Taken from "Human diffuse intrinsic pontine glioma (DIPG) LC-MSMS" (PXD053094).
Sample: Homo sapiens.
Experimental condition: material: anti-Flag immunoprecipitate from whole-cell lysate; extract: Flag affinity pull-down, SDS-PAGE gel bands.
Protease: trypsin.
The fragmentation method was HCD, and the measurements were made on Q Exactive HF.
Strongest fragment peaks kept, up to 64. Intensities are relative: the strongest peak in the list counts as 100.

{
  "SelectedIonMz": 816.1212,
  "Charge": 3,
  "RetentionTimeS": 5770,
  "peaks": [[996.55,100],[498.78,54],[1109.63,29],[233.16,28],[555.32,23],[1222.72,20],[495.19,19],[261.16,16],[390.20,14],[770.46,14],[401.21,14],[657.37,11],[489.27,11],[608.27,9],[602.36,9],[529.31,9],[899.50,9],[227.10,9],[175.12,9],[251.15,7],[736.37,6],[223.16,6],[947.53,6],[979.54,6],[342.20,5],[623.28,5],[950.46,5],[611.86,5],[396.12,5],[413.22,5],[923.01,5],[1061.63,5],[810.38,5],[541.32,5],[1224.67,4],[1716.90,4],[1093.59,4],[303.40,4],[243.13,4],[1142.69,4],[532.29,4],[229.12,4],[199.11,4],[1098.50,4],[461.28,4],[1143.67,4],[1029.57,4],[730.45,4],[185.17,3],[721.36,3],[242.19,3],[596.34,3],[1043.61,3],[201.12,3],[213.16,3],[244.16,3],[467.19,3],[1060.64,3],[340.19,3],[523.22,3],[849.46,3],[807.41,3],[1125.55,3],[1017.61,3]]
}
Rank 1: FLEVIKPFC[+47.9847]VILPEIQKPER
Probability correct: 85%
Alternative assignments: something unlisted (15%)
Mods: trioxidation on C9; Elemental formula: C114H184N26O31S; Calculated mass: 2445.3342 Da; Mass error: +3.1 ppm; Bonds covered: 14 of 19; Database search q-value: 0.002; Neutral mass: 2445.342 Da; Order not fixed by the main ion series: F1-L2, P7-V10, P18-E19
Peak assignments:
y(1)	175.12
internal VI-28	185.17
internal PE-28	199.11
internal EV-28	201.12
internal VI	213.16
internal PE	227.10
internal EV	229.12
a(2)	233.16
internal IK	242.19
internal LE	243.13
b(2)	261.16
internal LPE	340.19
internal LEV	342.20
b(3)	390.20
internal PFC[+47.9847]	396.12
y(3)	401.21
a(4)	461.28
b(4)	489.27
internal PFC[+47.9847]V	495.19
y(8)^2+	498.78
y(4)	529.31
y(9)^2+	555.32
internal PEIQK	596.34
b(5)	602.36
internal PFC[+47.9847]VI	608.27
y(10)^2+	611.86
y(5)	657.37
internal PFC[+47.9847]VIL	721.36
b(6)	730.45
y(6)	770.46
y(7)	899.50
y(15)^2+	923.01
y(16)^2+	979.54
y(8)	996.55
y(18)^2+	1093.59
y(9)	1109.63
y(10)	1222.72
y(14)	1716.90